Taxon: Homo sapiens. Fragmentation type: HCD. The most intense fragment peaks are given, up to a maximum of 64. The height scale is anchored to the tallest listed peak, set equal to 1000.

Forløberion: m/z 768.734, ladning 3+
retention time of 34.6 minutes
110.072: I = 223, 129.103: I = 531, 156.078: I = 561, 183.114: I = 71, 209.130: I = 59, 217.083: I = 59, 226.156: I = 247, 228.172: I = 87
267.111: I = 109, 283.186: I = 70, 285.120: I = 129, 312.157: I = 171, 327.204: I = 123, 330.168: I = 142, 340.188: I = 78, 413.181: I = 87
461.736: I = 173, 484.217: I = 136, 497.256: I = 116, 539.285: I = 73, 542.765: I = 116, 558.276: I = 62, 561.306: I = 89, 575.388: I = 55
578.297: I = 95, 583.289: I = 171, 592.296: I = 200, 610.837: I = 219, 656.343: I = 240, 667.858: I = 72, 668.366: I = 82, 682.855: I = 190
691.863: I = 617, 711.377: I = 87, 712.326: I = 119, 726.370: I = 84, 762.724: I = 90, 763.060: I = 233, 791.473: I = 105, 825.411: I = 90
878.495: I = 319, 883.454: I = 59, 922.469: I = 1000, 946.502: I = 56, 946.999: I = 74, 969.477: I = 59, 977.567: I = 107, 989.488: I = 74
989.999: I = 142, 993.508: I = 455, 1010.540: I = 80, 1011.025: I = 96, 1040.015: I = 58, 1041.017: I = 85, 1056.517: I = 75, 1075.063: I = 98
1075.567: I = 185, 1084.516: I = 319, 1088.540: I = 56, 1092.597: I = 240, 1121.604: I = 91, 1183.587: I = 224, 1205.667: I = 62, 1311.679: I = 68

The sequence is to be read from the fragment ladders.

The neutral mass of the precursor (m/z 768.734, 3+) is 2303.180 Da.

The y series goes from the C-terminus, and its starting value is water plus a proton (19.018):
y1 156.078: +137.060 = H
y2 285.120: +129.042 = E
y3 413.181: +128.061 = Q
y4 484.217: +71.036 = A
y5 583.289: +99.072 = V
y6 712.326: +129.037 = E
y7 825.411: +113.085 = L/I
y8 922.469: +97.058 = P
y9 993.508: +71.039 = A
y10 1121.604: +128.096 = K
Beyond the last y ion, up to the whole peptide (MH+): 1182.58 = a gap, not read here

b fragments, read from the N-terminus, starting with one proton (1.007):
b2 226.156: +225.149 = a gap consistent with K + P
b3 327.204: +101.048 = T
b5 539.285: +212.081 = a gap consistent with D + P
b ion 969.477: +430.192 = a gap, not read here
b ion 1084.516: +115.039 = D
b ion 1183.587: +99.071 = V
b ion 1311.679: +128.092 = K

Sequence with mass gaps: (225.149 Da)T(212.081 Da)(430.192 Da)DVKAPLEVAQEH. Leu and Ile weigh the same, so both are written L.

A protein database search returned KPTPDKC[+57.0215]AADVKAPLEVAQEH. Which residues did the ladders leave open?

225.149: KP, 225.148 by calculation
212.081: PD, 212.080 by calculation
430.192: KC[+57.0215]AA, 430.200 by calculation
Peptide mass: 2303.158 Da (calculated).

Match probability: 0.99
Annotation:
- imm. H, 110.07
- y1, 156.08
- b2-NH3, 209.13
- b2, 226.16
- int. VK, 228.17
- y2-H2O, 267.11
- y2, 285.12
- b3, 327.20
- int. PLE, 340.19
- y3, 413.18
- y8^2, 461.74
- y4, 484.22
- y9^2, 497.26
- b5, 539.29
- b10^2, 542.77
- y10^2, 561.31
- y5, 583.29
- b11^2, 592.30
- y11^2, 610.84
- b12^2, 656.34
- b13-H2O^2, 682.86
- b13^2, 691.86
- y6, 712.33
- parent-H2O^3, 762.72
- parent-NH3^3, 763.06
- y7, 825.41
- y16^2, 883.45
- y8, 922.47
- b18^2, 946.50
- b18^2 M+1, 947.00
- b9, 969.48
- y18^2, 989.49
- y9, 993.51
- b19^2, 1010.54
- y19^2, 1040.02
- a10, 1056.52
- b20^2, 1075.06
- b20^2 M+1, 1075.57
- b10, 1084.52
- y20^2, 1088.54
- y10, 1121.60
- b11, 1183.59
- b12, 1311.68